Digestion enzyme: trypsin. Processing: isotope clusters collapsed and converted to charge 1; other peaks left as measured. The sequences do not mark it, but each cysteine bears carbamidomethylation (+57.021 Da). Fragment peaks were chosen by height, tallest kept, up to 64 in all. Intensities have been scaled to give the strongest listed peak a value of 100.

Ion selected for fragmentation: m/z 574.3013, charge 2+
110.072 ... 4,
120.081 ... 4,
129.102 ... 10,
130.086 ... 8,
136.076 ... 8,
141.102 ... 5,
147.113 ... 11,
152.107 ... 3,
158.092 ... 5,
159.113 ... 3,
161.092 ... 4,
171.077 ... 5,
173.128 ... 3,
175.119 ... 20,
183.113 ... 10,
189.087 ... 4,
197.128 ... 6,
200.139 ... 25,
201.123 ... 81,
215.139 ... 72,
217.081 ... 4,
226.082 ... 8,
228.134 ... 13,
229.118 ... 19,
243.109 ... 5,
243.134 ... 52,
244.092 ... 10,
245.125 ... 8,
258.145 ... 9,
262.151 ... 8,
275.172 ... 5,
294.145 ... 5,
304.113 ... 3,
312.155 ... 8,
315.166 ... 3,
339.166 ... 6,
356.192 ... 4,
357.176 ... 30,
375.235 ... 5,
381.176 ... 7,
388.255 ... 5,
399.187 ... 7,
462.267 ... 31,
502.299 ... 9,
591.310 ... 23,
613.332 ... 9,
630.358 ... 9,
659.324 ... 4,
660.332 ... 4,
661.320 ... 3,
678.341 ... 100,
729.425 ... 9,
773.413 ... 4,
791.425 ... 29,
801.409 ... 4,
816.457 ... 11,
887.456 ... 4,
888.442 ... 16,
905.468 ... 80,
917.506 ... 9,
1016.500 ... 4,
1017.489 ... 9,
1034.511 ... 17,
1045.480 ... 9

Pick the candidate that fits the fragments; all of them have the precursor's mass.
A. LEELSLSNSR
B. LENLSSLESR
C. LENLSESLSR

Choose C, LENLSESLSR. b and y ions with a match: 5 for A, 9 for B and 11 for C.

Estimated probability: 99%
Explained peaks: y6 678.341; int. LS 201.123; y8 905.468; a2 215.139; b2 243.134; y4 462.267; b3 357.176; y7 791.425; int. NL-CO 200.139; y5 591.310; y1 175.119; y9 1034.511; y8-NH3 888.442; int. NL 228.134; int. LS-H2O 183.113; int. EN 244.092; y9-NH3 1017.489; int. EN-H2O 226.082; y2-NH3 245.125; y2 262.151; b3-H2O 339.166; y3 375.235; y1-NH3 158.092; y9-H2O 1016.500; y6-H2O 660.332; int. SE-CO 189.087; y7-H2O 773.413; int. SE 217.081; y8-H2O 887.456; int. SES 304.113; int. NLS 315.166; int. LS-CO 173.128; y6-NH3 661.320